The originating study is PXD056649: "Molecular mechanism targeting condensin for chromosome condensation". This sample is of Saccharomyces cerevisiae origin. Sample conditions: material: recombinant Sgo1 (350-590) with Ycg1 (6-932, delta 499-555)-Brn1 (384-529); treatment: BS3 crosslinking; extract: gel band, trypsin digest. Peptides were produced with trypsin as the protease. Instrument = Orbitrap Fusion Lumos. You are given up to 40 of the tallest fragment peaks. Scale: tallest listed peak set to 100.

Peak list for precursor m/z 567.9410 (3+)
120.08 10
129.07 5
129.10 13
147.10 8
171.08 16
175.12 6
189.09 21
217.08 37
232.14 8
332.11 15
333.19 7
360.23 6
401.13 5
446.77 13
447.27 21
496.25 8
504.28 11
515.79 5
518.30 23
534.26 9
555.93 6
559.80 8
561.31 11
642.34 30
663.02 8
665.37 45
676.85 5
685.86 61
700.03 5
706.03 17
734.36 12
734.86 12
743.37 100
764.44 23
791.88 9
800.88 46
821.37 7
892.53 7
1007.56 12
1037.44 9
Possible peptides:
1. TDDSFEDKVFASKGR (prob. 99%)
Mods: none; Chemical formula: C73H112N20O27; Monoisotopic mass: 1700.8006 Da; Precursor mass error: +0.3 ppm; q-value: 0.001; Protein match: Condensin complex subunit 2 (BRN1, P38170); Observed mass: 1700.801 Da
What each peak is:
ion	m/z
y1	175.12
y2	232.14
y3	360.23
y4	447.27
y5	518.30
y6	665.37
y6^2	333.19
y7	764.44
y8	892.53
y8^2	446.77
y9	1007.56
y9^2	504.28
y11^2	642.34
y12^2	685.86
y13^2	743.37
y14^2	800.88
y14^3	534.26
b2	217.08
b3	332.11
b9	1037.44
y10-H2O^2	559.80
y12-H2O^2	676.85
y13-H2O^2	734.36
y13-NH3^2	734.86
y14-H2O^2	791.88
b4-H2O	401.13
a2	189.09
imm(F)	120.08